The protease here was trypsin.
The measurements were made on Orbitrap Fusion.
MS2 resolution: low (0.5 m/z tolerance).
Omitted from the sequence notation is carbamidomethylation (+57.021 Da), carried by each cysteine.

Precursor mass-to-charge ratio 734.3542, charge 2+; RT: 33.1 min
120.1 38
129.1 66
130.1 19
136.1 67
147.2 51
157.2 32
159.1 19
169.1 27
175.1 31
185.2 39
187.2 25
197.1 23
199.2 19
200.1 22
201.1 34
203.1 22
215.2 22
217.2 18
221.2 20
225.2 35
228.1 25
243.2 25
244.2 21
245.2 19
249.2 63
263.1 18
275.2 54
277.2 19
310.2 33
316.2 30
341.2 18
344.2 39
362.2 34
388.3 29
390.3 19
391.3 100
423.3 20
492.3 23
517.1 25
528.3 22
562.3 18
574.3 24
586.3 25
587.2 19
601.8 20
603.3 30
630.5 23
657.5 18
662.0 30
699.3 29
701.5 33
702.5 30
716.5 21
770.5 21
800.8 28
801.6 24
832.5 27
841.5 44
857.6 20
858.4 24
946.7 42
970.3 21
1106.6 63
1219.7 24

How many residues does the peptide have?
Residue count: 13.

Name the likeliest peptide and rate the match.
M(ox)TICNMAIEIGAK - almost certain

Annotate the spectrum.
129.1,y1-H2O
1106.6,y10
249.2,b2
275.2,y3
147.2,y1
946.7,y9
344.2,b3-H2O
120.1,a1
201.1,y2-NH3
362.2,b3
701.5,y7
388.3,y4
832.5,y8
1219.7,y11
630.5,y6
200.1,y2-H2O
221.2,a2

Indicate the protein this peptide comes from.
3-isopropylmalate dehydratase large subunit (leuC, P56934), residues 217 to 229.

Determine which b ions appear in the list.
b2 and b3.

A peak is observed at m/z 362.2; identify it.
m/z: 362.2 | Ion: b3 | Description: the first 3 residues (MTI), charge 1+